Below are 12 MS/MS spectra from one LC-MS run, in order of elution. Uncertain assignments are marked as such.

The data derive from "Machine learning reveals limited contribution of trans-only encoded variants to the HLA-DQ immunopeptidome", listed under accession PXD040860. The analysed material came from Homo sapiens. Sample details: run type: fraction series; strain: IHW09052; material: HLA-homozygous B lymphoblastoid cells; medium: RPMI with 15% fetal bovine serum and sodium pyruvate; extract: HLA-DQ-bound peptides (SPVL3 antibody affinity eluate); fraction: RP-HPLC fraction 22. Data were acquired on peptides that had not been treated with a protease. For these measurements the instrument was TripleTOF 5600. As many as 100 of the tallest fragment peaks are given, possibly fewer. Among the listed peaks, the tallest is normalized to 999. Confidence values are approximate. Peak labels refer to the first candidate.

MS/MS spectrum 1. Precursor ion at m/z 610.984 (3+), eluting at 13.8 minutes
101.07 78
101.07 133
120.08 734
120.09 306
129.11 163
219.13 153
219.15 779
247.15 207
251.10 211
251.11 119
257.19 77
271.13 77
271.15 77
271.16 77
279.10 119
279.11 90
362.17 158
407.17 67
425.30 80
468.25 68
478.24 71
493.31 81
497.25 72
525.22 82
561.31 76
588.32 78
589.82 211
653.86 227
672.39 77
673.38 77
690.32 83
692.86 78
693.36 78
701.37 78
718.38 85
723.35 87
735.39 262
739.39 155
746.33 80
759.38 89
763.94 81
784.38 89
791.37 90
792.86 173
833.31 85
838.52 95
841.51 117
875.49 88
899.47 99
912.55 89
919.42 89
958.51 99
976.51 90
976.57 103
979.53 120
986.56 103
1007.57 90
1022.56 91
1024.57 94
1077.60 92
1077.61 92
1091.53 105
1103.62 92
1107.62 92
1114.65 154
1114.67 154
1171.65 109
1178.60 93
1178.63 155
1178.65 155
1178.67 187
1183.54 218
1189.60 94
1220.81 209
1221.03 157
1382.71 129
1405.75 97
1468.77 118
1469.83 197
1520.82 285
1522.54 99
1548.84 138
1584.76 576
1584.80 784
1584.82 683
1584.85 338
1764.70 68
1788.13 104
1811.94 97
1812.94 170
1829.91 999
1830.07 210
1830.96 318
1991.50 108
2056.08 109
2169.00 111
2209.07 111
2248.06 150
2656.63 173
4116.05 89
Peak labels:
976.57	y9
1077.61	y10 +T
1178.65	y11 +T
653.86	y12^2 +Q
735.39	y13^2 +Y
1584.80	y14 +D
247.15	b2 +FV
362.17	b3 +D
525.22	b4 +Y
219.15	a2
120.08	immonium F
Putative IDs:
1. FVDYQTTM[+15.9949]VRTAKAIA (prob. 0.90)
Chemical formula: C81H131N21O25S
Calculated mass: 1829.9346 Da
Measured neutral mass: 1829.930 Da

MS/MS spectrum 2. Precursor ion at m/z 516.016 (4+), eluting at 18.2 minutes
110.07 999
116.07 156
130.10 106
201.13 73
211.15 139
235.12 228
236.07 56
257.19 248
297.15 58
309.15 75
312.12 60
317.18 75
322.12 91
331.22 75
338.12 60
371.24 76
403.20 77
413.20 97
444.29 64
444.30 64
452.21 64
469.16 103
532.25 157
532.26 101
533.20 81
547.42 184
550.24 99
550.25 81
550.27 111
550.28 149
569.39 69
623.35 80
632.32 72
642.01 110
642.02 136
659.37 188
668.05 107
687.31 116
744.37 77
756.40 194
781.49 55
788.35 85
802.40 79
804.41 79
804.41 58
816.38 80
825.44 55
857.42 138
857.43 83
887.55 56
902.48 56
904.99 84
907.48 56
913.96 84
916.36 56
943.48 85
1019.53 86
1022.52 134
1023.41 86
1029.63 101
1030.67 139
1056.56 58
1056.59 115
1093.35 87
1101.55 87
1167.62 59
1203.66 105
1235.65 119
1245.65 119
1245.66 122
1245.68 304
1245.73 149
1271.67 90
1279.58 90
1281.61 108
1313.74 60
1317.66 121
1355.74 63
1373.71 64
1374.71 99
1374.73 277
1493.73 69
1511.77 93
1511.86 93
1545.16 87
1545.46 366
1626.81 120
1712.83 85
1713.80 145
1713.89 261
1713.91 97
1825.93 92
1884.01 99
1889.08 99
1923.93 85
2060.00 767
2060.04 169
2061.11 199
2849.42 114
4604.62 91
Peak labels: none
Putative IDs: unidentified
Measured neutral mass: 2060.035 Da

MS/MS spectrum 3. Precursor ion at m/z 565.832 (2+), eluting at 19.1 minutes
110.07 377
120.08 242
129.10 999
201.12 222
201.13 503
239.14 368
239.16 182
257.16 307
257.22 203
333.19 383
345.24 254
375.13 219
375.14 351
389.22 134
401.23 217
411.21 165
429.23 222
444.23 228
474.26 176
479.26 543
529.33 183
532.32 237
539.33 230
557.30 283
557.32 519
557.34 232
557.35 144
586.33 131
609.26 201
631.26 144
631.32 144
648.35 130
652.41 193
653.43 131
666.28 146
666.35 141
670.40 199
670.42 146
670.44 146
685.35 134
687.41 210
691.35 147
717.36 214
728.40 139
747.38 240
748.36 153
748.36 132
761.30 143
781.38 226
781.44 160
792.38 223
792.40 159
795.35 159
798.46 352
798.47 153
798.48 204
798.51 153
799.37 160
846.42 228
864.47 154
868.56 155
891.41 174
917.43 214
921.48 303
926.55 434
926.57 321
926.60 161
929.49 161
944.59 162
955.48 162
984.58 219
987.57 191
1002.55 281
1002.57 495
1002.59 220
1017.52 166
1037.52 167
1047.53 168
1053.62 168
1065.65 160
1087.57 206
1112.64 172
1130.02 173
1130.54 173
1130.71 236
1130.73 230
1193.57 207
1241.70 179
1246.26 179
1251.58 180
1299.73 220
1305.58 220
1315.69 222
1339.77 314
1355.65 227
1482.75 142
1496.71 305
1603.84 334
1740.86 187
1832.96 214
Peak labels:
333.19	y2 +KW
687.41	y5 +LIQ
1002.57	y8 +SID
557.34	b5
670.42	b6 +I
798.47	b7 +Q
926.57	b8 +K
444.23	y3-17
557.30	y4-17
670.40	y5-17
539.33	b5-18
652.41	b6-18
781.44	b7-17
557.32	precursor-17^2
Putative IDs:
1. KSIDLIQKW (prob. 0.90)
Chemical formula: C53H87N13O14
Calculated mass: 1129.6495 Da
Measured neutral mass: 1129.649 Da

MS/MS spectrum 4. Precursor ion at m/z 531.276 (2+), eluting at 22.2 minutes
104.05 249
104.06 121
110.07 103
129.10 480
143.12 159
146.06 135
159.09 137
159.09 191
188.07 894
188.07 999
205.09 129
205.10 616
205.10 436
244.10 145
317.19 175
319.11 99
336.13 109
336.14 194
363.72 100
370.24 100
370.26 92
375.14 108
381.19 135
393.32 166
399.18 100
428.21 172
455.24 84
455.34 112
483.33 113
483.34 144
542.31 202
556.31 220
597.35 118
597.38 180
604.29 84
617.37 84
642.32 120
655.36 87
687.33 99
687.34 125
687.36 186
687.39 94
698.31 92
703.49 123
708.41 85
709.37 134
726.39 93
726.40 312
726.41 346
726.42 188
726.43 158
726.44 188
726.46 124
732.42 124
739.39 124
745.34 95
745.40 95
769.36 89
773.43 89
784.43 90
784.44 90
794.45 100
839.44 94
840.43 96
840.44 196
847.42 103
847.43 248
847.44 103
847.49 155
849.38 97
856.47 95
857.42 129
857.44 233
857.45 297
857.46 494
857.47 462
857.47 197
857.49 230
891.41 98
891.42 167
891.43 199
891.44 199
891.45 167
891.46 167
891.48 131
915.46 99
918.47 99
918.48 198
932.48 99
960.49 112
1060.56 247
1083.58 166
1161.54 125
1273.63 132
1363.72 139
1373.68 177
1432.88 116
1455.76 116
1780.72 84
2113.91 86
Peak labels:
205.10	y1 +W
336.14	y2 +M
891.44	y7
370.24	b4
483.33	b5 +L
597.38	b6 +N
726.41	b7 +E
857.46	b8 +M
745.34	y6-18
708.41	b7-18
839.44	b8-18
840.43	b8-17
143.12	a2
104.05	immonium M
159.09	immonium W
Putative IDs:
1. AVKALNEMW (prob. 0.95)
Chemical formula: C48H76N12O13S
Calculated mass: 1060.5376 Da
Measured neutral mass: 1060.537 Da

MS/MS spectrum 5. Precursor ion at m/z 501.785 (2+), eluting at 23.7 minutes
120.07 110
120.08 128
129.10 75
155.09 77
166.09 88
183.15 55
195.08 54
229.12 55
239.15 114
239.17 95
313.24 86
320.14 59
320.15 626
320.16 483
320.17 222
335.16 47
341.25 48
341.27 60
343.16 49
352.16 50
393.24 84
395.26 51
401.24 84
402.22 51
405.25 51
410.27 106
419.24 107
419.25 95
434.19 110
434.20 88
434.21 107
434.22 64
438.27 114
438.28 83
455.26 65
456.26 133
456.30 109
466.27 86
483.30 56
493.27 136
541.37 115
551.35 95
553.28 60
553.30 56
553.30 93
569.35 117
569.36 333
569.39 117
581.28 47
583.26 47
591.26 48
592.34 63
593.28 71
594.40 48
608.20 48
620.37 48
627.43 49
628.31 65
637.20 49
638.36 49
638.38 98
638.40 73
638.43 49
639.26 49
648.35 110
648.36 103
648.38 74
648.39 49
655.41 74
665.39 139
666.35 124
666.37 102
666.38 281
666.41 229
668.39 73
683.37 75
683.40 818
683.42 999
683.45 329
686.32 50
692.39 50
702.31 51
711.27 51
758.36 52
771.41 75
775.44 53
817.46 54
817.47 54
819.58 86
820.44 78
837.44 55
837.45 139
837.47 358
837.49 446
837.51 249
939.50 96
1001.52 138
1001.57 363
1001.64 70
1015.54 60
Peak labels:
166.09	y1 +F
320.16	y3 +PG
434.21	y4 +N
341.25	b3 +KVL
569.36	b5 +DL
683.40	b6 +N
837.49	b8 +PG
419.24	b8^2
758.36	y7-17
438.27	b4-18
551.35	b5-18
665.39	b6-18
666.38	b6-17
541.37	a5
493.27	precursor-17^2
Putative IDs:
1. KVLDLNPGF (prob. 0.25)
2. something else (prob. 0.75)
Measured neutral mass: 1001.555 Da

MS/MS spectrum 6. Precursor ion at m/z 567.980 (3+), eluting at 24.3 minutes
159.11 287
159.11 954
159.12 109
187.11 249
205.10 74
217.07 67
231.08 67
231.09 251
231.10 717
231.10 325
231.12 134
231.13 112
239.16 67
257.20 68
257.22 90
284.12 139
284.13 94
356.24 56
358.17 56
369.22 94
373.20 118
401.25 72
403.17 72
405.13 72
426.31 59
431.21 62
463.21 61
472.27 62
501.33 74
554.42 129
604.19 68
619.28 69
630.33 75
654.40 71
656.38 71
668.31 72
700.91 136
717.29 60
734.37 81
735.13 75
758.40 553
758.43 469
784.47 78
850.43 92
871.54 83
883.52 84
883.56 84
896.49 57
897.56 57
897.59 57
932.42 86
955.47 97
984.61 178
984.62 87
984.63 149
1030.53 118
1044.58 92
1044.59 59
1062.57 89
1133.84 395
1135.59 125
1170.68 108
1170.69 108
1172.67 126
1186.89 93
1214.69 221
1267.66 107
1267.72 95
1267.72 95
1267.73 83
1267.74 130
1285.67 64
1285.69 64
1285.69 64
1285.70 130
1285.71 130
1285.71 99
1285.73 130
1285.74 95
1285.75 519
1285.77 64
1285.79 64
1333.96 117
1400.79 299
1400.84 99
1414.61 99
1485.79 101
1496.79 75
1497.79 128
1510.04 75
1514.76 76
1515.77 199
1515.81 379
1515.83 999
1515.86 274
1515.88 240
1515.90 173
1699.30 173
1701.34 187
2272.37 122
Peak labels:
231.10	y2 +PD
472.27	y4 +KL
656.38	y6 +LA
897.56	y8 +IK
1214.69	y11 +TSE
1400.79	y13 +SV
700.91	y13^2
1515.83	y14 +D
758.43	y14^2
1497.79	y14-18
284.12	b3-18
159.11	a2
431.21	TSEI internal
Putative IDs:
1. SVDSVTSEIKLAKLPD (prob. 0.90)
Chemical formula: C74H128N18O27
Calculated mass: 1700.9196 Da
Measured neutral mass: 1700.918 Da

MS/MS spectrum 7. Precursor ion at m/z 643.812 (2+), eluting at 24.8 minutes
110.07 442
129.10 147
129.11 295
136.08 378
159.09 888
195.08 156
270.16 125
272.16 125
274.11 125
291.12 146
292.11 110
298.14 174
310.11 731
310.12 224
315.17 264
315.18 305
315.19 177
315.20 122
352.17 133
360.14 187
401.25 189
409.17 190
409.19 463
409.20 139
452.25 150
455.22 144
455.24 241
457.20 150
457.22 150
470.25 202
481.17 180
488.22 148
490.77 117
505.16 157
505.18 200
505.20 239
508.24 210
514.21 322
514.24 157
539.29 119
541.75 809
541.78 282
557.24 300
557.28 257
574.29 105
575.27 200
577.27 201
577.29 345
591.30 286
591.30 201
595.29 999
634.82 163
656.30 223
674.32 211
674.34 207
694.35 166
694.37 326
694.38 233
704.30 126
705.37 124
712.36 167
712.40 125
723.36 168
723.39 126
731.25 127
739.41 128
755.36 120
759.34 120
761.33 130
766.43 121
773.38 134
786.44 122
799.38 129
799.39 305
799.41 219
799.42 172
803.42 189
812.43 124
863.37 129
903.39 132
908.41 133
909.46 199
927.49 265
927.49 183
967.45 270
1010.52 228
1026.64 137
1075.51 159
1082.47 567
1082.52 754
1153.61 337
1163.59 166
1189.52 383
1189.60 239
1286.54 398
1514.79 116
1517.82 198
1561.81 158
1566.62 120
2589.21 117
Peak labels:
457.20	y4
712.36	y7 +VVG
799.39	y8 +S
927.49	y9 +K
557.28	y10^2 +W
360.14	b2 +[+42.0106]-MW
488.22	b3 +K
575.27	b4 +S
674.34	b5 +V
1082.52	b9
541.75	b9^2
591.30	b10^2 +V
595.29	y6-18
694.35	y7-18
455.24	y9-18^2
557.24	b4-18
812.43	b7-18
634.82	precursor-18^2
110.07	immonium H
159.09	immonium W
Putative IDs:
1. [+42.0106]-MWKSVVGHDVS (prob. 0.98)
Chemical formula: C57H87N15O17S
Calculated mass: 1285.6125 Da
Measured neutral mass: 1285.609 Da

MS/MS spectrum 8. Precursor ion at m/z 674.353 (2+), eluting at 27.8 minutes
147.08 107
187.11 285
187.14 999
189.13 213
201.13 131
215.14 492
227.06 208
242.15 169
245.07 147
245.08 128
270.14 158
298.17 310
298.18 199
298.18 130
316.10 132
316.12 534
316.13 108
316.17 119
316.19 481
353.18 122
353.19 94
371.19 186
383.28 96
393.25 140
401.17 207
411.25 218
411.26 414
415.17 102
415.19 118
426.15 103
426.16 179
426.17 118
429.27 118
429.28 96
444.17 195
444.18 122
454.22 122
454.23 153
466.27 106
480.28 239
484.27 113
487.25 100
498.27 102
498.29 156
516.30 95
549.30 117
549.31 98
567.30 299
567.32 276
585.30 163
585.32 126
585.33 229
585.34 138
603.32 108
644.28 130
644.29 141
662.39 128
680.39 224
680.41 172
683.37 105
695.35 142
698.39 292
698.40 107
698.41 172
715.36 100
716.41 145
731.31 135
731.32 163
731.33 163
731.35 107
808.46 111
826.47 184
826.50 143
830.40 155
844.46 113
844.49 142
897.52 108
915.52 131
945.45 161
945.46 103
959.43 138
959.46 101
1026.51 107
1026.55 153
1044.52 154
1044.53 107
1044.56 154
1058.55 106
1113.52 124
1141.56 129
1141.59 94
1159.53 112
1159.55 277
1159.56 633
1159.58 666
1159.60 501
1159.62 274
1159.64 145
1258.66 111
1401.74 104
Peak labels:
189.13	y2 +VA
215.14	b2 +TL
316.19	b3 +T
429.27	b4 +I
516.30	b5 +S
603.32	b6 +S
716.41	b7 +L
844.49	b8 +Q
915.52	b9 +A
1044.56	b10 +E
1159.58	b11 +D
1258.66	b12 +V
415.19	y4-18
298.18	b3-18
411.26	b4-18
498.29	b5-18
585.33	b6-18
698.41	b7-18
826.47	b8-18
1026.55	b10-18
1141.56	b11-18
187.14	a2
Putative IDs:
1. TLTISSLQAEDVA (prob. 0.99)
Chemical formula: C57H98N14O23
Calculated mass: 1346.6929 Da
Measured neutral mass: 1346.691 Da

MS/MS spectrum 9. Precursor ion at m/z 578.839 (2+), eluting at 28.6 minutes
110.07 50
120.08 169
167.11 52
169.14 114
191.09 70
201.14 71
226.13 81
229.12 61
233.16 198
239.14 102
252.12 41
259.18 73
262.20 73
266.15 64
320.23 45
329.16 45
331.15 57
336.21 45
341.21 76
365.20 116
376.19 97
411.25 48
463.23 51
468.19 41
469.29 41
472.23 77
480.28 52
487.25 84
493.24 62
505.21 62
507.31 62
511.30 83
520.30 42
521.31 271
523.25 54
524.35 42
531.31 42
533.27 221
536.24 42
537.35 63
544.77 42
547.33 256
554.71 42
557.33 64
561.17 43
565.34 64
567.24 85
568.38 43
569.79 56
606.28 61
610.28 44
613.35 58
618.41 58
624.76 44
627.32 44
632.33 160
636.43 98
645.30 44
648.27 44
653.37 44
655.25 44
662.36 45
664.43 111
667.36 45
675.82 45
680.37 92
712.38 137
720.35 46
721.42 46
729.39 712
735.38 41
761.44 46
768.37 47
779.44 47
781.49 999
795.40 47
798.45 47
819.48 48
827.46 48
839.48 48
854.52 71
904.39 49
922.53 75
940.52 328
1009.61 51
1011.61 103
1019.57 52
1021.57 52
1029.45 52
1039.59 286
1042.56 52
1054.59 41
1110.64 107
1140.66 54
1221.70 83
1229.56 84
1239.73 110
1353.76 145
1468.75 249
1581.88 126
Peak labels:
781.49	y7
1009.61	y9 +LD
376.19	b3 +FLD
839.48	b7
940.52	b8 +T
1039.59	b9 +V
520.30	b9^2
922.53	b8-18
1021.57	b9-18
511.30	b9-18^2
233.16	a2
565.34	PRPLT internal
120.08	immonium F
Putative IDs:
1. FLDPRPLTVV (prob. 0.75)
2. something else (prob. 0.25)
Measured neutral mass: 1155.663 Da

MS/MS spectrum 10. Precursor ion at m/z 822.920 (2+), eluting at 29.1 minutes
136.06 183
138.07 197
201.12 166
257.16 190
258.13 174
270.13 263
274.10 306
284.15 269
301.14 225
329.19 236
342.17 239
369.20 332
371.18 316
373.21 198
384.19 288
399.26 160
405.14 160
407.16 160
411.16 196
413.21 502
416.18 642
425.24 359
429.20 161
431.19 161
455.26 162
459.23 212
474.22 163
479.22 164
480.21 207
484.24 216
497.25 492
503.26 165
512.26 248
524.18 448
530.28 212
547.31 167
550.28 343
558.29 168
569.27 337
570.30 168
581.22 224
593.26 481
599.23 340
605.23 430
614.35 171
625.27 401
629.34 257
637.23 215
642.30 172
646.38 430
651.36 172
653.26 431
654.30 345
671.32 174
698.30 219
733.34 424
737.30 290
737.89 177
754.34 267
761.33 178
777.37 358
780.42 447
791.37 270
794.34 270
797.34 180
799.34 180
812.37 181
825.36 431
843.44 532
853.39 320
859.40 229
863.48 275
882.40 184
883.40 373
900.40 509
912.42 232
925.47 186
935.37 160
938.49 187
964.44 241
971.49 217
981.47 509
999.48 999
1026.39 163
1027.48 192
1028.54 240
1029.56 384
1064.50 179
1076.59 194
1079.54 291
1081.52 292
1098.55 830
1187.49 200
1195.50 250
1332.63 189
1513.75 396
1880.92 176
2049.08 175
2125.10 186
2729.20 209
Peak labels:
547.31	y5
646.38	y6 +V
413.21	b4
900.40	b9
999.48	b10 +V
1098.55	b11 +V
1513.75	b15
530.28	y5-17
629.34	y6-17
754.34	b7-18
825.36	b8-18
882.40	b9-18
981.47	b10-18
1081.52	b11-17
257.16	a3
Putative IDs:
1. LNGQEETAGVVSTNLI (prob. 0.90)
Chemical formula: C69H117N19O27
Calculated mass: 1643.8366 Da
Measured neutral mass: 1643.825 Da

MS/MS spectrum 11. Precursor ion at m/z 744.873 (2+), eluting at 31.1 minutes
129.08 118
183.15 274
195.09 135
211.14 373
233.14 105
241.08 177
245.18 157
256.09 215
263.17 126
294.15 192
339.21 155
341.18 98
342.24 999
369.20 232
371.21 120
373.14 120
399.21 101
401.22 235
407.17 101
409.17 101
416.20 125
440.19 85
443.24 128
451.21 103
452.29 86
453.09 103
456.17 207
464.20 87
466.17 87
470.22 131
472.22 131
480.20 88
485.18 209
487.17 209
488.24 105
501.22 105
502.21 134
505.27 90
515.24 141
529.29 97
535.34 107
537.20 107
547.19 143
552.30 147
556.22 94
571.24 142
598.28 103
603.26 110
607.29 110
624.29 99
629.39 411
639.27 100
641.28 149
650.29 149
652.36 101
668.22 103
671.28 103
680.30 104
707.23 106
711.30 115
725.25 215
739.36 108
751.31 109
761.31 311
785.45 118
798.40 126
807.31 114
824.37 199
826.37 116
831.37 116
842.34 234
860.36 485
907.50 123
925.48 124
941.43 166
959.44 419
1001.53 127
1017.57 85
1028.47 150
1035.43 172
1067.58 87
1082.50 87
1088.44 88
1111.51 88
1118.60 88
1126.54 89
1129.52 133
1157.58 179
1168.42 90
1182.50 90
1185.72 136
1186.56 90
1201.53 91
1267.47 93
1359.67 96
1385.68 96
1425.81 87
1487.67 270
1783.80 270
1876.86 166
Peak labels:
342.24	y3 +PLI
629.39	y6 +VST
373.14	b3 +DQE
761.31	b7
860.36	b8 +V
959.44	b9 +V
842.34	b8-18
941.43	b9-18
1028.47	b10-18
1129.52	b11-18
Putative IDs:
1. DQEETTGVVSTPLI (prob. 0.90)
Chemical formula: C63H105N15O26
Calculated mass: 1487.7355 Da
Measured neutral mass: 1487.731 Da

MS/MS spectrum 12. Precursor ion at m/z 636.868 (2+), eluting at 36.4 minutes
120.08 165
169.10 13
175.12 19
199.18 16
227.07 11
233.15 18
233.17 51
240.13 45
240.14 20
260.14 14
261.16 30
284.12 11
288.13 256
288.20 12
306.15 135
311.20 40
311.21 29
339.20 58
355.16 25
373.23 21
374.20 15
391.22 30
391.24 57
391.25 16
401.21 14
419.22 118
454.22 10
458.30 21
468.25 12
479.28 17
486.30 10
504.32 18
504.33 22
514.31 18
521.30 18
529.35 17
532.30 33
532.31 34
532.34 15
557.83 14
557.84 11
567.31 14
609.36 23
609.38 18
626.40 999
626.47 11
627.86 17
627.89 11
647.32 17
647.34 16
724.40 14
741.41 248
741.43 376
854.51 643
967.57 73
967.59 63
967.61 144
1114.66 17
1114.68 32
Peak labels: none
Putative IDs: no reliable match
Measured neutral mass: 1271.721 Da